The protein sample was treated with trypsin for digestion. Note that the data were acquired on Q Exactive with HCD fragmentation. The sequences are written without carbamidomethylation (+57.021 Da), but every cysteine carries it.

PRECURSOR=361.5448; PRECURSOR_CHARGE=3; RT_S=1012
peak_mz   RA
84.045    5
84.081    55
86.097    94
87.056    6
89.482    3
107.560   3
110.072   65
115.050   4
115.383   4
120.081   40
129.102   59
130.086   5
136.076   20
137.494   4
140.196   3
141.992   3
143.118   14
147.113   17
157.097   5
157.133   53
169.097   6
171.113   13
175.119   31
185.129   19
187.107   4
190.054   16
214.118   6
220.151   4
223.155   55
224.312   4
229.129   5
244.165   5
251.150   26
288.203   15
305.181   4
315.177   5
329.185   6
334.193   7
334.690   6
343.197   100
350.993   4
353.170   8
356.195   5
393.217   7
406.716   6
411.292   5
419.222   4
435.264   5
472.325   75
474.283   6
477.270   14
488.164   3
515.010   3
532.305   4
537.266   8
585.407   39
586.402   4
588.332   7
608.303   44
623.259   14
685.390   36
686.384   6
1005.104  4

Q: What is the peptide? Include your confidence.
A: GGVAIPSEKPK
Match confidence: confident, 98%
Also possible: none close

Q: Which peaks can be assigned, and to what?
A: 147.113 is y1 | 244.165 is y2 | 588.332 is y5 | 685.390 is y6 | 343.197 is y6^2 | 435.264 is y8^2 | 115.050 is b2 | 214.118 is b3 | 129.102 is y1-H2O | 130.086 is y1-NH3 | 334.193 is y6-H2O^2 | 334.690 is y6-NH3^2 | 87.056 is a2 | 84.045 is immonium E-H2O | 84.081 is immonium K-NH3 | 86.097 is immonium L/I

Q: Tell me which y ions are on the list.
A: y1, y2, y5, y6 and y8.

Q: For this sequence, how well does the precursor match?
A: The error is -0.5 ppm relative to the theoretical m/z of 361.5450.